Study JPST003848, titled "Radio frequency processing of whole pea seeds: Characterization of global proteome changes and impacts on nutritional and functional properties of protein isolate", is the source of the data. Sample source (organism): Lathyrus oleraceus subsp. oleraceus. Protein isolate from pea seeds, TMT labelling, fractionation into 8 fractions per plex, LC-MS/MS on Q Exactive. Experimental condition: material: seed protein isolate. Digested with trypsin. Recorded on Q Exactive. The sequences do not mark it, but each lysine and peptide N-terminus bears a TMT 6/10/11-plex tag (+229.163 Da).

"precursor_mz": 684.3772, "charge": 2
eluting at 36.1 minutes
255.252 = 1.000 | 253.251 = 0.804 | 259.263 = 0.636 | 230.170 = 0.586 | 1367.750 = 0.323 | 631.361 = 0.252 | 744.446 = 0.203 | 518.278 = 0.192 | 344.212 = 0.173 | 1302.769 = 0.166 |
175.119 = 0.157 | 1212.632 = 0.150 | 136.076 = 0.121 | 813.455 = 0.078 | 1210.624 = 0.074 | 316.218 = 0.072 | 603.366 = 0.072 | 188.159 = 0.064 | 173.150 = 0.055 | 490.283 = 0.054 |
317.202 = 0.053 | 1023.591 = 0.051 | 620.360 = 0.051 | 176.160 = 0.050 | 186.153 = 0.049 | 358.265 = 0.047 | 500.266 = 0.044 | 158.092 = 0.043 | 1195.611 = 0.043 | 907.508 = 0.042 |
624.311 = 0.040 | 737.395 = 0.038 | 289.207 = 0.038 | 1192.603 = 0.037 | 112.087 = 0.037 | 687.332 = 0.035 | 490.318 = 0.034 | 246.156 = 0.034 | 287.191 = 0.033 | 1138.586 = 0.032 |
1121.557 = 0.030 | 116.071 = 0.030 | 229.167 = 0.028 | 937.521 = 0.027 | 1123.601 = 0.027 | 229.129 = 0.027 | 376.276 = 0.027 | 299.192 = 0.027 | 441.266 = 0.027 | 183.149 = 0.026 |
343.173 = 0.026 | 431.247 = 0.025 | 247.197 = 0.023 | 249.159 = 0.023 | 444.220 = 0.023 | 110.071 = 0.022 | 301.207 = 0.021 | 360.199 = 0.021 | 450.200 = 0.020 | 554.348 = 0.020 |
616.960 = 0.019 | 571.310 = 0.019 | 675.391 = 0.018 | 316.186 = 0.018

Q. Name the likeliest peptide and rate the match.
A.
- SNSILYTNAR 99%

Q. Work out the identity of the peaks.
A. 175.119 is y1; 246.156 is y2; 360.199 is y3; 624.311 is y5; 737.395 is y6; 317.202 is b1; 431.247 is b2; 518.278 is b3; 631.361 is b4; 744.446 is b5; 907.508 is b6; 158.092 is y1-NH3; 229.129 is y2-NH3; 343.173 is y3-NH3; 444.220 is y4-NH3; 500.266 is b3-H2O; 289.207 is a1; 490.283 is a3; 603.366 is a4; 1367.750 is parent; 450.200 is int YTNA; 112.087 is immonium R-NH3; 136.076 is immonium Y; 230.170 is tag ion

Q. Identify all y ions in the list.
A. y1, y2, y3, y5 and y6.